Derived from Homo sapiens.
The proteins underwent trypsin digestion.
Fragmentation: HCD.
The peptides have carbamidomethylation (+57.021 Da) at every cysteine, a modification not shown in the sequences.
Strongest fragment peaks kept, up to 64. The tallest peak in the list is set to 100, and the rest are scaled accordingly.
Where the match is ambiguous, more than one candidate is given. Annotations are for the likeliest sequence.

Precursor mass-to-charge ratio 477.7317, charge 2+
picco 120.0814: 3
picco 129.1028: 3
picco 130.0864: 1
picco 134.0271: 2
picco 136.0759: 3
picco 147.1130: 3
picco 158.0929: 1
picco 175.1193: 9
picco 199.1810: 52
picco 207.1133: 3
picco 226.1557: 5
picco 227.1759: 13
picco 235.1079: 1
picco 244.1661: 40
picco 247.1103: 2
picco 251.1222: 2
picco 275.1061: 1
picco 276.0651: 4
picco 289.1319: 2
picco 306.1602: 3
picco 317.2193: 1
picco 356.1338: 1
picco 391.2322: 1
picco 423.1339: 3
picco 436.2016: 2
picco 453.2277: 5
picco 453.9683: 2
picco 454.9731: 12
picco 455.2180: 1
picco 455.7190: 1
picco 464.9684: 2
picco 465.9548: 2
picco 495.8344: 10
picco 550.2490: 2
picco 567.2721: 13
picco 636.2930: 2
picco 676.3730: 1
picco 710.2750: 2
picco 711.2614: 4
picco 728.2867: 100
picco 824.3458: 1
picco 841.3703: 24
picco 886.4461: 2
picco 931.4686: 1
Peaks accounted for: [(175.1193, "y1 +R"), (306.1602, "y2 +M"), (453.2277, "y3 +F"), (728.2867, "y5 +CN[Deamidated]"), (841.3703, "y6 +L"), (227.1759, "b2 +LL"), (158.0929, "y1-NH3"), (289.1319, "y2-NH3"), (436.2016, "y3-NH3"), (550.2490, "y4-H2O"), (711.2614, "y5-NH3"), (356.1338, "y5-NH3²⁺"), (824.3458, "y6-NH3"), (199.1810, "a2"), (276.0651, "internal-CN[Deamidated]"), (423.1339, "internal-CN[Deamidated]F"), (120.0814, "immonium F")]
Potential peptides:
  LLCN[Deamidated]FMR [0.99]
Elemental formula: C41H67N11O11S2; Calculated monoisotopic mass: 953.4463 Da; Share of listed intensity explained: 66%; Bond coverage: 5 of 6; Source protein: Proteasome subunit alpha type-1 (PSMA1, P25786); Neutral mass: 953.449 Da; Order not fixed by the main ion series: C3-N4